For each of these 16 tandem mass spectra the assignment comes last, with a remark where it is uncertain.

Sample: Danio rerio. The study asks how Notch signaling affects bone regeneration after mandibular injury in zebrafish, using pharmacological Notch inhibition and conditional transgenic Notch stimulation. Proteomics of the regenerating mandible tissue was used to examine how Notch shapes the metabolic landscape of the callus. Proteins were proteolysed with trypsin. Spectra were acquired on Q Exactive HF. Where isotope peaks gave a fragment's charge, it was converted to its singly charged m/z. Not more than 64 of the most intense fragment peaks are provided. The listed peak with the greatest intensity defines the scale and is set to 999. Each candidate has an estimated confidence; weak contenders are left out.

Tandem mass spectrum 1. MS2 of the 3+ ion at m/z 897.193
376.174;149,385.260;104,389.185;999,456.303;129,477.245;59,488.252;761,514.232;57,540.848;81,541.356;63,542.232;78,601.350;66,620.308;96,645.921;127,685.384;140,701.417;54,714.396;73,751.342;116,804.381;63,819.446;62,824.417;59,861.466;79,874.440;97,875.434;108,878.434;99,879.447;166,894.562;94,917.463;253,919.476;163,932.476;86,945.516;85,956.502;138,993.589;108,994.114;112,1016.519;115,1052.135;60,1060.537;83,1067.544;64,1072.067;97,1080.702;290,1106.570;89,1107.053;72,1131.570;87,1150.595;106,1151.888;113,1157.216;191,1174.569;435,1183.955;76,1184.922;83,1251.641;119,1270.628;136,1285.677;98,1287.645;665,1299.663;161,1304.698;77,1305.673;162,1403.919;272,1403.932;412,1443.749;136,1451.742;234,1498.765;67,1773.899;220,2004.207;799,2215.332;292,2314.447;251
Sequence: LPLPPRPLPVPIIPSSISEPIVLED as its M+1 isotope
P(correct): 0.90
Other possibilities: none found
Cleavages seen: 6 of 24
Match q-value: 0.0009
Protein's organism: Danio rerio
Observed mass: 2688.557 Da (M+1 peak)
Residues whose order the peaks leave open: L1-V10, P11-I12, P14-I17, S18-E19, P20-V22, L23-D25
Interpreted peaks: 376.17 -> y(3) | 540.85 -> b(10)^2 | 645.92 -> b(12)^2 | 685.38 -> y(6) | 894.56 -> b(17)^2 | 993.59 -> b(19)-18^2 | 1080.70 -> b(10) | 1157.22 -> b(22)^2 | 1285.68 -> y(12) | 1403.92 -> b(13) | 2004.21 -> b(19)

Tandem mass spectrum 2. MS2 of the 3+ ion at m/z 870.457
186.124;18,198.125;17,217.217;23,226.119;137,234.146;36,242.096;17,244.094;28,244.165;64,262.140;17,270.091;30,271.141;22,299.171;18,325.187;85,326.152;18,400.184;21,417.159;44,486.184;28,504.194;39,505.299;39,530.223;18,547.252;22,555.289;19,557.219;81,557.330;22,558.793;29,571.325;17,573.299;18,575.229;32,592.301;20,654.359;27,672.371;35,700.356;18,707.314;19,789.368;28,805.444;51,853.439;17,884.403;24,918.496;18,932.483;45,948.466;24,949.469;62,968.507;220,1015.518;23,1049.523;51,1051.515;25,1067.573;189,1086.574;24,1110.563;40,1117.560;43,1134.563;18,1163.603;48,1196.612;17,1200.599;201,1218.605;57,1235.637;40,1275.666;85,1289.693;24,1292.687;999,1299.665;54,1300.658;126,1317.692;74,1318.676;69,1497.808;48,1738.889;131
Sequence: VGNEFVTK[+57.0215]GQTVPQVYNSVSALSK
P(correct): 0.70
Other possibilities: none found
Observed mass: 2608.349 Da
Interpreted peaks: 198.13 -> PQ-28 internal | 226.12 -> PQ internal | 234.15 -> y(2) | 244.09 -> NE internal | 271.14 -> b(3) | 325.19 -> VPQ internal | 400.18 -> b(4) | 505.30 -> y(5) | 530.22 -> b(5)-17 | 547.25 -> b(5) | 805.44 -> y(8) | 932.48 -> b(8) | 968.51 -> y(9) | 1067.57 -> y(10) | 1117.56 -> b(10) | 1200.60 -> b(11)-18 | 1218.61 -> b(11) | 1275.67 -> y(12)-17 | 1289.69 -> a(12) | 1292.69 -> y(12) | 1299.67 -> b(12)-18 | 1300.66 -> b(12)-17 | 1317.69 -> b(12)

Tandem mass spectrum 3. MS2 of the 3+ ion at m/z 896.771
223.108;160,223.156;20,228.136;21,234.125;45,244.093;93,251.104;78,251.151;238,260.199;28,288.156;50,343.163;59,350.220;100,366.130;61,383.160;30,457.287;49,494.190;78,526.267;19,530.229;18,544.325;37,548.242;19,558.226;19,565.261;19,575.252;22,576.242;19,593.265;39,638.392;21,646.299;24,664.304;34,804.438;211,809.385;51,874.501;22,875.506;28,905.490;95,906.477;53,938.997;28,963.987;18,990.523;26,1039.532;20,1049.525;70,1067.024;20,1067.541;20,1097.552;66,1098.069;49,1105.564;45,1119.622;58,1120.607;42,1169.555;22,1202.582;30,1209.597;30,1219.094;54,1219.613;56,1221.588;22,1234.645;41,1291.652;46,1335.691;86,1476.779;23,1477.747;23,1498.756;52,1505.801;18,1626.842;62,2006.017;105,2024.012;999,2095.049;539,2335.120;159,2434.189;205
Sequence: SYDQVAPGGSVQYTDTITPYSPGRK as its M+1 isotope
P(correct): 0.99
Other possibilities: none found
Cleavages seen: 15 of 24
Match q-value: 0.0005
Protein's organism: Danio rerio
Observed mass: 2687.291 Da (M+1 peak)
Residues whose order the peaks leave open: S1-Y2, G8-V11, T16-I17, P19-Y20, P22-K25
Interpreted peaks: 223.11 -> a(2) | 228.14 -> QV internal | 244.09 -> DQ internal | 251.10 -> b(2) | 343.16 -> DQV internal | 366.13 -> b(3) | 457.29 -> y(4) | 494.19 -> b(4) | 526.27 -> PGGSVQ internal | 544.33 -> y(5) | 565.26 -> a(5) | 575.25 -> b(5)-18 | 593.27 -> b(5) | 664.30 -> b(6) | 804.44 -> y(7) | 905.49 -> y(8) | 963.99 -> y(18)^2 | 1039.53 -> y(20)-17^2 | 1097.55 -> y(21)^2 | 1119.62 -> y(10) | 1219.09 -> y(23)^2 | 1234.65 -> y(11) | 1291.65 -> y(24)-18^2 | 1335.69 -> y(12) | 1498.76 -> y(13) | 1626.84 -> y(14) | 2006.02 -> y(19)-18 | 2024.01 -> y(19) | 2095.05 -> y(20)

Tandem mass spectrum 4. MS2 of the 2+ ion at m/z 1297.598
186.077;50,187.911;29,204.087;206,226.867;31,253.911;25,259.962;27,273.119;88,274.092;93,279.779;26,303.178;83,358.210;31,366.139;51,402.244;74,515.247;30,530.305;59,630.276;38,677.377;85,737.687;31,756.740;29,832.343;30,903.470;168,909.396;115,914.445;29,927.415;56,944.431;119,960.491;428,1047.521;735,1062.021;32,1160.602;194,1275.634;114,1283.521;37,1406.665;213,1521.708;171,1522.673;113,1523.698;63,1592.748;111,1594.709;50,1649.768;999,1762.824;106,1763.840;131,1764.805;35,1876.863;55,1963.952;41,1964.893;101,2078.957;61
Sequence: GTNLEDSNLGADMDISGPEFQVQR as its M+1 isotope
P(correct): 0.99
Other possibilities: none found
Cleavages seen: 18 of 23
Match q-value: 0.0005
Protein's organism: Danio rerio
Observed mass: 2593.181 Da (M+1 peak)
Residues whose order the peaks leave open: G1-N3, L4-E5, P18-E19, Q23-R24
Interpreted peaks: 273.12 -> b(3) | 303.18 -> y(2) | 402.24 -> y(3) | 515.25 -> b(5) | 530.31 -> y(4) | 630.28 -> b(6) | 677.38 -> y(5) | 903.47 -> y(7) | 927.42 -> b(9)-17 | 944.43 -> b(9) | 960.49 -> y(8) | 1047.52 -> y(9) | 1160.60 -> y(10) | 1275.63 -> y(11) | 1406.67 -> y(12) | 1521.71 -> y(13) | 1592.75 -> y(14) | 1649.77 -> y(15) | 1762.82 -> y(16) | 1763.84 -> y(16) iso1 | 1876.86 -> y(17) | 1963.95 -> y(18) | 2078.96 -> y(19)

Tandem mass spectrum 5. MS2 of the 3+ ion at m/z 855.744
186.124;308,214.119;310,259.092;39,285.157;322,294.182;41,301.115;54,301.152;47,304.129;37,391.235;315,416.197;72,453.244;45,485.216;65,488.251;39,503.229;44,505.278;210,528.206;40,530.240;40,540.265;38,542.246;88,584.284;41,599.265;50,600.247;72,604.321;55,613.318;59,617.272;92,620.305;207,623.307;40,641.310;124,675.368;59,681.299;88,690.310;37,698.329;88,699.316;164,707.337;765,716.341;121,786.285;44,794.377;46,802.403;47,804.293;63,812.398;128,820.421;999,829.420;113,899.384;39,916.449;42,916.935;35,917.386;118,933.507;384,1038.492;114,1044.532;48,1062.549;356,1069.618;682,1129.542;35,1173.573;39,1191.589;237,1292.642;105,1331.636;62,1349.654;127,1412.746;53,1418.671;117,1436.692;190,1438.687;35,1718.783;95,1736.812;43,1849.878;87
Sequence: NVAMNSVIN[+0.9840]GQSGTEEIISDNPFK
P(correct): 0.95
Other possibilities: none found
Cleavages seen: 19 of 23
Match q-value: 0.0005
Protein's organism: Danio rerio
Observed mass: 2564.210 Da
Residues whose order the peaks leave open: N1-V2, N9-Q11, F23-K24
Interpreted peaks: 186.12 -> a(2) | 214.12 -> b(2) | 259.09 -> EE internal | 285.16 -> b(3) | 294.18 -> y(2) | 301.12 -> N[+0.9840]GQ internal | 301.15 -> NSV internal | 391.24 -> y(3) | 416.20 -> b(4) | 488.25 -> y(4)-17 | 505.28 -> y(4) | 530.24 -> b(5) | 599.27 -> b(6)-18 | 600.25 -> b(6)-17 | 617.27 -> b(6) | 620.31 -> y(5) | 690.31 -> y(6)-17 | 698.33 -> b(7)-18 | 699.32 -> b(7)-17 | 707.34 -> y(6) | 716.34 -> b(7) | 812.40 -> b(8)-17 | 820.42 -> y(7) | 829.42 -> b(8) | 916.45 -> y(17)-18^2 | 916.94 -> y(17)-17^2 | 933.51 -> y(8) | 1044.53 -> y(9)-18 | 1062.55 -> y(9) | 1129.54 -> b(11) | 1173.57 -> y(10)-18 | 1191.59 -> y(10) | 1292.64 -> y(11) | 1349.65 -> y(12) | 1418.67 -> y(13)-18 | 1436.69 -> y(13) | 1718.78 -> y(16)-18 | 1736.81 -> y(16) | 1849.88 -> y(17)

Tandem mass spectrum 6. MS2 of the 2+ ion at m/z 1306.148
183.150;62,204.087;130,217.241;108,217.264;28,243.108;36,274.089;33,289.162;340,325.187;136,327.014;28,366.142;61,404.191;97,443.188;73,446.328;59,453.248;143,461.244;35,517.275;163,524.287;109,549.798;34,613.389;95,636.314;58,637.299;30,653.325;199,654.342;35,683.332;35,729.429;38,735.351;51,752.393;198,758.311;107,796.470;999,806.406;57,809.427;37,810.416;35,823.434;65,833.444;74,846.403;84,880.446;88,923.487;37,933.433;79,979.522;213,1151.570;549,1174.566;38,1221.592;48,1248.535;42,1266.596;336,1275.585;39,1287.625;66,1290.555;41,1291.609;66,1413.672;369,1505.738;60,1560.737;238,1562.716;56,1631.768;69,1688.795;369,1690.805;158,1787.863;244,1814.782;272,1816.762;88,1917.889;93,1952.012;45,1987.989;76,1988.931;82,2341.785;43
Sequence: AVPLNQAEVGAFFN[+0.9840]GDSYLVLDNR as its M+1 isotope
P(correct): 0.90
Other possibilities: none found
Cleavages seen: 12 of 23
Protein's organism: Danio rerio
Observed mass: 2610.281 Da (M+1 peak)
Residues whose order the peaks leave open: A1-E8, G15-D16, S17-Y18, L19-V20, N23-R24
Interpreted peaks: 243.11 -> NQ internal | 289.16 -> y(2) | 325.19 -> PLN internal | 404.19 -> y(3) | 443.19 -> NQAE internal | 453.25 -> PLNQ internal | 517.28 -> y(4) | 524.29 -> PLNQA internal | 653.33 -> PLNQAE internal | 729.43 -> y(6) | 806.41 -> b(8)-17 | 823.43 -> b(8) | 979.52 -> b(10) | 1151.57 -> y(10) | 1266.60 -> y(11) | 1413.67 -> y(12) | 1560.74 -> y(13) | 1631.77 -> b(16) | 1688.80 -> y(15) | 1787.86 -> y(16)

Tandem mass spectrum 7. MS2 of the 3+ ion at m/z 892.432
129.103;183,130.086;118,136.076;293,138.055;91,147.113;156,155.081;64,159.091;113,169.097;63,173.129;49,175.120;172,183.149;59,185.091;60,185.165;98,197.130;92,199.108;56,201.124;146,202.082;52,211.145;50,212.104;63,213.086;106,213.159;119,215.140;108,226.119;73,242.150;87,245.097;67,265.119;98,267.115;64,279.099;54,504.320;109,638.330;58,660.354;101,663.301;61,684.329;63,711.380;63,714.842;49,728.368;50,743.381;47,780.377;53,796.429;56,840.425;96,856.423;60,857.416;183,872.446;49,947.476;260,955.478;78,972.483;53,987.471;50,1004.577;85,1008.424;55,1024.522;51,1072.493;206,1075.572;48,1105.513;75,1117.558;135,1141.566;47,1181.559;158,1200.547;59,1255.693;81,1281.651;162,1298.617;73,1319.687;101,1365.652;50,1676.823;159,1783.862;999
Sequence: EITTHFQSTLSDIQSQIEEHSSR as its M+2 isotope
P(correct): 0.60
Other possibilities: none found
Observed mass: 2674.274 Da (M+2 peak)
Interpreted peaks: 175.12 -> y(1) | 215.14 -> a(2) | 714.84 -> y(12)^2 | 728.37 -> b(13)-18^2 | 856.42 -> y(15)-18^2 | 857.42 -> b(7) | 1072.49 -> y(9) | 1141.57 -> b(10)-17 | 1200.55 -> y(10)

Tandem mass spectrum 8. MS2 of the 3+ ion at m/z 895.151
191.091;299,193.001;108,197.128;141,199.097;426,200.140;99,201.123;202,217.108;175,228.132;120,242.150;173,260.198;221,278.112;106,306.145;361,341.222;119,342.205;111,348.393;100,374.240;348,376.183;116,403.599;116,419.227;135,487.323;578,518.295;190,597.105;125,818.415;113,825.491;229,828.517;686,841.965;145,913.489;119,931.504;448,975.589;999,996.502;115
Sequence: TGFLVGDQISLADYNLFDLLLNLK as its M+1 isotope
P(correct): 0.85
Other possibilities: none found
Cleavages seen: 10 of 23
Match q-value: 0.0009
Protein's organism: Danio rerio
Observed mass: 2682.431 Da (M+1 peak)
Residues whose order the peaks leave open: T1-F3, G6-Q8, S10-L16, D18-L20, L23-K24
Interpreted peaks: 200.14 -> NL-28 internal | 201.12 -> IS internal | 228.13 -> NL internal | 242.15 -> QI internal | 260.20 -> y(2) | 278.11 -> YN internal | 306.15 -> b(3) | 342.21 -> DLL internal | 374.24 -> y(3) | 419.23 -> b(4) | 487.32 -> y(4) | 518.30 -> b(5) | 818.42 -> b(8) | 828.52 -> y(7) | 913.49 -> b(9)-18 | 931.50 -> b(9) | 975.59 -> y(8)

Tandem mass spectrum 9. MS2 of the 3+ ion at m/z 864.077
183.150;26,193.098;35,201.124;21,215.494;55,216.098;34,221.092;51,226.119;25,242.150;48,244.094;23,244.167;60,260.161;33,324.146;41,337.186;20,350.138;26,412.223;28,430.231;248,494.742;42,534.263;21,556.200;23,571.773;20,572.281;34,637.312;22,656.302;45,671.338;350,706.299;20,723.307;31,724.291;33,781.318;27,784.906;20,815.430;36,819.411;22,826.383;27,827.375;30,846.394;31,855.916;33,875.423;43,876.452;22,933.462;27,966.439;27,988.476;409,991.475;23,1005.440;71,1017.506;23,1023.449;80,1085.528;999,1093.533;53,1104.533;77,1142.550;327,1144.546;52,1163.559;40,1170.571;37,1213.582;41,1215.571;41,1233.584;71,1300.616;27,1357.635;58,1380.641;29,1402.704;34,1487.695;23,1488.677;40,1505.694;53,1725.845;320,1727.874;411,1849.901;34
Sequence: GADGNTGPAGPAGPLGSAGPP[+15.9949]GFP[+15.9949]GAP[+15.9949]GP[+15.9949]K
P(correct): 0.40
Other possibilities: none found
Observed mass: 2589.209 Da
Interpreted peaks: 216.10 -> a(3) | 226.12 -> GPA internal | 242.15 -> y(2)-18 | 244.09 -> b(3) | 260.16 -> y(2) | 412.22 -> y(4)-18 | 430.23 -> y(4) | 494.74 -> y(10)^2 | 556.20 -> b(7)-17 | 571.77 -> y(12)^2 | 671.34 -> y(7) | 723.31 -> b(9)-18 | 724.29 -> b(9)-17 | 781.32 -> b(10)-17 | 875.42 -> y(9) | 966.44 -> b(12) | 988.48 -> y(10) | 1005.44 -> b(13)-18 | 1023.45 -> b(13) | 1085.53 -> y(11) | 1142.55 -> y(12) | 1213.58 -> y(13) | 1215.57 -> b(15)-18 | 1233.58 -> b(15) | 1300.62 -> y(14) | 1357.64 -> y(15) | 1487.70 -> b(19)-18 | 1488.68 -> b(19)-17 | 1505.69 -> b(19) | 1849.90 -> y(21)

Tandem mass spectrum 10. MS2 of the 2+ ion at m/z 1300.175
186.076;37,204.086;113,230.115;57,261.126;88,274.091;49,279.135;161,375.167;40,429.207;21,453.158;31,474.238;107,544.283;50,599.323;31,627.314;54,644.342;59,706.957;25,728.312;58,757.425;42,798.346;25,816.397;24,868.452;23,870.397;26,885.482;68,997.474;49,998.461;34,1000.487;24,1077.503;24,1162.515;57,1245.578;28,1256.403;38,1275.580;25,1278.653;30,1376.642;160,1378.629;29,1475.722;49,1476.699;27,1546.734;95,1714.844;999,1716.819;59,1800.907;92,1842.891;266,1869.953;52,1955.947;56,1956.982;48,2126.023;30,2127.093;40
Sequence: M[+15.9949]LNVGLLQPAAVTIYEYYSPNAR
P(correct): 0.90
Other possibilities: none found
Cleavages seen: 13 of 22
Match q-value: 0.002
Protein's organism: Danio rerio
Observed mass: 2598.335 Da
Residues whose order the peaks leave open: M1-L2, G5-L6, P9-A10, Y15-E16, S19-R23
Interpreted peaks: 261.13 -> b(2) | 375.17 -> b(3) | 474.24 -> b(4) | 544.28 -> y(5) | 627.31 -> b(6)-17 | 644.34 -> b(6) | 757.43 -> b(7) | 868.45 -> b(8)-17 | 870.40 -> y(7) | 885.48 -> b(8) | 1162.52 -> y(9) | 1275.58 -> y(10) | 1376.64 -> y(11) | 1475.72 -> y(12) | 1546.73 -> y(13) | 1714.84 -> y(15) | 1842.89 -> y(16) | 2126.02 -> b(19)-17

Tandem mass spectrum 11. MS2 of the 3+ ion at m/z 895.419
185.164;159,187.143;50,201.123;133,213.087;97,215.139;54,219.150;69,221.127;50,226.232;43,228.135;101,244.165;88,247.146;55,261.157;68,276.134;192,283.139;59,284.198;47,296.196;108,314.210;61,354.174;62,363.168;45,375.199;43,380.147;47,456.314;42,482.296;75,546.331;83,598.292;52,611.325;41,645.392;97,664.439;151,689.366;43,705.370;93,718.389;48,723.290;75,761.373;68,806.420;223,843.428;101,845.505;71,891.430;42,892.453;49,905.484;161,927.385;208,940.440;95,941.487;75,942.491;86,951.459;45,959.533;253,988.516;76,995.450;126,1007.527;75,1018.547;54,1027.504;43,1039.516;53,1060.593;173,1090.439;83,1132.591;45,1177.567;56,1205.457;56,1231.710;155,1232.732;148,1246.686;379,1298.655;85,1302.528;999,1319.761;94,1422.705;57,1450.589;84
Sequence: TFNLGLDVVFQFPDYGFC[+57.0215]ESAEK as its M+1 isotope
P(correct): 0.90
Other possibilities: none found
Cleavages seen: 8 of 22
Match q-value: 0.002
Protein's organism: Danio rerio
Observed mass: 2683.235 Da (M+1 peak)
Residues whose order the peaks leave open: T1-N3, L4-D7, F10-F12, G16-F17, C18-K23
Interpreted peaks: 221.13 -> a(2) | 363.17 -> b(3) | 375.20 -> FNL internal | 723.29 -> y(6) | 761.37 -> b(7) | 843.43 -> b(8)-17 | 927.39 -> y(8) | 941.49 -> b(9)-18 | 942.49 -> b(9)-17 | 959.53 -> b(9) | 1090.44 -> y(9) | 1205.46 -> y(10) | 1302.53 -> y(11)

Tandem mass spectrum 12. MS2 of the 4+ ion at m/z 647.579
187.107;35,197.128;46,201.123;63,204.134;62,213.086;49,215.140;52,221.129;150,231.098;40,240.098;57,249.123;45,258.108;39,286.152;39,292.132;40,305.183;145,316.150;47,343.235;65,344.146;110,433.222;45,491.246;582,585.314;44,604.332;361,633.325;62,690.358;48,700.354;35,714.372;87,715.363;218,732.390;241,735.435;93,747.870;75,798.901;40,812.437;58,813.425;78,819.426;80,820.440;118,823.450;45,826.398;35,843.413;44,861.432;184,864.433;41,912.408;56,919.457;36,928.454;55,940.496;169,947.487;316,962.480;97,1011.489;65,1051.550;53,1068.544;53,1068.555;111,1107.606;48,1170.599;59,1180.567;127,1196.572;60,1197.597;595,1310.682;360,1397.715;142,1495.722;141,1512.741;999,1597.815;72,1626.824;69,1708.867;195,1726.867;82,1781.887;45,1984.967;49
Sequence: RENK[+57.0215]NLQQEISDLTEQLGETGK
P(correct): 0.30
Other possibilities: RENK[+57.0215]NLQQEISDLTEQIGETGK 0.30; [+57.0215]-RENKNLQQEISDLTEQLGETGK 0.10
Observed mass: 2586.287 Da
Interpreted peaks (first sequence): 187.11 -> y(2)-17 | 197.13 -> LT-18 internal | 201.12 -> IS internal | 204.13 -> y(2) | 213.09 -> TE-18 internal | 215.14 -> LT internal | 231.10 -> TE internal | 240.10 -> QE-18 internal | 258.11 -> QE internal | 286.15 -> b(2) | 305.18 -> y(3) | 316.15 -> ISD internal | 491.25 -> y(5) | 585.31 -> b(4) | 604.33 -> y(6) | 690.36 -> b(11)-18^2 | 714.37 -> y(7)-18 | 715.36 -> y(7)-17 | 732.39 -> y(7) | 747.87 -> b(12)-18^2 | 812.44 -> b(6) | 843.41 -> y(8)-18 | 861.43 -> y(8) | 919.46 -> b(15)-18^2 | 928.45 -> b(15)^2 | 940.50 -> b(7) | 962.48 -> y(9) | 1068.54 -> b(18)-18^2 | 1068.56 -> b(8) | 1180.57 -> b(9)-17 | 1197.60 -> b(9) | 1310.68 -> b(10) | 1397.72 -> b(11) | 1495.72 -> b(12)-17 | 1512.74 -> b(12) | 1708.87 -> b(14)-18 | 1726.87 -> b(14) | 1984.97 -> y(18)-18

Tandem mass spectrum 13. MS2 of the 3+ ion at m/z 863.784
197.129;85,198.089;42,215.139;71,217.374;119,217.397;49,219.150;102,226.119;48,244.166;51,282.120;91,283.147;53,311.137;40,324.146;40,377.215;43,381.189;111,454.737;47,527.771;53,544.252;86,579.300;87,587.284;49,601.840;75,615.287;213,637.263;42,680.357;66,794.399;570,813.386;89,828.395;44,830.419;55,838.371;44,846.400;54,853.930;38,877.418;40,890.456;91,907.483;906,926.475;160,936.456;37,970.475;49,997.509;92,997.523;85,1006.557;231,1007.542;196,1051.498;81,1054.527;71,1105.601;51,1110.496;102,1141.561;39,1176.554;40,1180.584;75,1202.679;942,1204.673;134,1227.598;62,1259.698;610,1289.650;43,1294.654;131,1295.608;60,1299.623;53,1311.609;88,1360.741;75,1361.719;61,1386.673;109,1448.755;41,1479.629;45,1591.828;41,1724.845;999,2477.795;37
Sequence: GSHVYAPTIAGSSTGPVVINTTTTTR as its M+1 isotope
P(correct): 0.99
Other possibilities: none found
Cleavages seen: 18 of 25
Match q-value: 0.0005
Protein's organism: Danio rerio
Observed mass: 2588.330 Da (M+1 peak)
Residues whose order the peaks leave open: G1-H3, P7-T8, P16-V17, T24-R26
Interpreted peaks: 197.13 -> PV internal | 215.14 -> TI internal | 282.12 -> b(3) | 377.22 -> y(3) | 381.19 -> b(4) | 454.74 -> b(9)-18^2 | 527.77 -> b(11)^2 | 544.25 -> b(5) | 579.30 -> y(5) | 601.84 -> y(11)^2 | 615.29 -> b(6) | 680.36 -> y(6) | 794.40 -> y(7) | 813.39 -> b(8) | 890.46 -> y(8)-17 | 907.48 -> y(8) | 926.48 -> b(9) | 997.51 -> b(10) | 1006.56 -> y(9) | 1054.53 -> b(11) | 1141.56 -> b(12) | 1202.68 -> y(11) | 1259.70 -> y(12) | 1360.74 -> y(13) | 1386.67 -> b(15) | 1591.83 -> y(16)

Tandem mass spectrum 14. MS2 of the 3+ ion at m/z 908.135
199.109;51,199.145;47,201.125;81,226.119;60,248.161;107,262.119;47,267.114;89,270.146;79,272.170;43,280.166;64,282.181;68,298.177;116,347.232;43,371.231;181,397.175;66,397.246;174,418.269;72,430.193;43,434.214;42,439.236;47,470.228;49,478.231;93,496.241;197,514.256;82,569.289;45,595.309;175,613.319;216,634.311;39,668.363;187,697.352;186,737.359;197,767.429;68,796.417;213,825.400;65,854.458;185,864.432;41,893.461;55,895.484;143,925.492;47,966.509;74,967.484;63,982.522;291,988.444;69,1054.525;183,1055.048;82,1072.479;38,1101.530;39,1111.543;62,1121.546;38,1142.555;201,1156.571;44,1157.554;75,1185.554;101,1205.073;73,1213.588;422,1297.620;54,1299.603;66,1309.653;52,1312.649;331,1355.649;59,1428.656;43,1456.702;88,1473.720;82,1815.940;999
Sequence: SEPTVVPGISDVQVVAC[+57.0215]GASVSYAVTK as its M+2 isotope
P(correct): 0.99
Other possibilities: none found
Cleavages seen: 14 of 26
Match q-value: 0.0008
Protein's organism: Danio rerio
Observed mass: 2721.383 Da (M+2 peak)
Residues whose order the peaks leave open: S1-V5, P7-Q13, S22-Y23, T26-K27
Interpreted peaks: 199.11 -> PT internal | 199.15 -> VV internal | 201.13 -> y(4)-17^2 | 248.16 -> y(2) | 280.17 -> PTV-18 internal | 298.18 -> PTV internal | 347.23 -> y(3) | 397.18 -> b(4)-18 | 397.25 -> PTVV internal | 418.27 -> y(4) | 430.19 -> SDVQ internal | 470.23 -> PGISD internal | 496.24 -> b(5)-18 | 514.26 -> b(5) | 569.29 -> PGISDV internal | 595.31 -> b(6)-18 | 613.32 -> b(6) | 668.36 -> y(6) | 697.35 -> y(14)-18^2 | 767.43 -> y(7) | 854.46 -> y(8) | 925.49 -> y(9) | 982.52 -> y(10) | 1054.53 -> y(21)^2 | 1142.56 -> y(11) | 1213.59 -> y(12) | 1309.65 -> b(13) | 1312.65 -> y(13)

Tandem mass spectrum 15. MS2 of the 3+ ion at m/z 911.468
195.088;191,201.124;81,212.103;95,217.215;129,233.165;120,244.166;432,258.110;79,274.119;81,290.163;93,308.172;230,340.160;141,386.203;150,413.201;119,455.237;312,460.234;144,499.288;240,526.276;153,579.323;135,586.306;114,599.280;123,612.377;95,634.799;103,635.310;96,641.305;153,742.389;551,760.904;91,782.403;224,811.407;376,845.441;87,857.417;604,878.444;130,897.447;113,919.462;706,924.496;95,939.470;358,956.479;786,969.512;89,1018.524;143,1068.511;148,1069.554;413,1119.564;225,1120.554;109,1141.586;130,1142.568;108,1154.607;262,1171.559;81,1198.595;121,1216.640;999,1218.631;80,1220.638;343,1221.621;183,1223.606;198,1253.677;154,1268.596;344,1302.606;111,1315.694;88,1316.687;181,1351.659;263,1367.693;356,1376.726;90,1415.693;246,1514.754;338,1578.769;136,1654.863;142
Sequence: ASNLLLSYTN[+0.9840]PNQVFLVDYGLAYR
P(correct): 0.70
Other possibilities: ASNLLLSYTNPN[+0.9840]QVFLVDYGLAYR 0.15
Observed mass: 2731.382 Da
Interpreted peaks (first sequence): 290.16 -> y(5)^2 | 340.16 -> PNQ internal | 386.20 -> b(4) | 499.29 -> b(5) | 526.28 -> y(9)-18^2 | 579.32 -> y(5) | 612.38 -> b(6) | 742.39 -> y(6) | 845.44 -> b(8)-17 | 857.42 -> y(7) | 939.47 -> y(8)-17 | 956.48 -> y(8) | 1069.55 -> y(9) | 1216.64 -> y(10) | 1221.62 -> y(21)-18^2 | 1315.69 -> y(11) | 1654.86 -> y(14)

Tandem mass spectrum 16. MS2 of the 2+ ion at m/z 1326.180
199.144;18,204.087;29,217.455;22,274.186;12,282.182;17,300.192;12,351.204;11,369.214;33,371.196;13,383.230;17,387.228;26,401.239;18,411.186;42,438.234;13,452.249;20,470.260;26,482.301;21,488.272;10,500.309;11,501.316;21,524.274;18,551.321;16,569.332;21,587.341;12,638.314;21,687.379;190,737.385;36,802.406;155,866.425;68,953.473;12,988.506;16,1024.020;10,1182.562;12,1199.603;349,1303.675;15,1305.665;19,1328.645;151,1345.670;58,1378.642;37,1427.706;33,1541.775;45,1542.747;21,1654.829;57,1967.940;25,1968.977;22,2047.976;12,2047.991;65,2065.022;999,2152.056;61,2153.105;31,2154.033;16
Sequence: VVTSLSPPTDLNVEPNSVN[+0.9840]GELNVR
P(correct): 0.99
Other possibilities: none found
Cleavages seen: 14 of 24
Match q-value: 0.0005
Protein's organism: Danio rerio
Observed mass: 2650.345 Da
Residues whose order the peaks leave open: P7-D10, L11-N12, P15-N16, S17-V18, G20-E21, L22-N23, V24-R25
Interpreted peaks: 199.14 -> b(2) | 274.19 -> y(2) | 282.18 -> b(3)-18 | 300.19 -> b(3) | 369.21 -> b(4)-18 | 387.23 -> b(4) | 401.24 -> VTSL internal | 411.19 -> PPTD internal | 482.30 -> b(5)-18 | 500.31 -> b(5) | 501.32 -> y(4) | 524.27 -> PPTDL internal | 569.33 -> b(6)-18 | 587.34 -> b(6) | 638.31 -> PPTDLN internal | 687.38 -> y(6) | 802.41 -> y(7) | 988.51 -> y(9) | 1199.60 -> y(11) | 1328.65 -> y(12) | 1427.71 -> y(13) | 1654.83 -> y(15) | 2047.99 -> y(19)-17 | 2065.02 -> y(19) | 2152.06 -> y(20)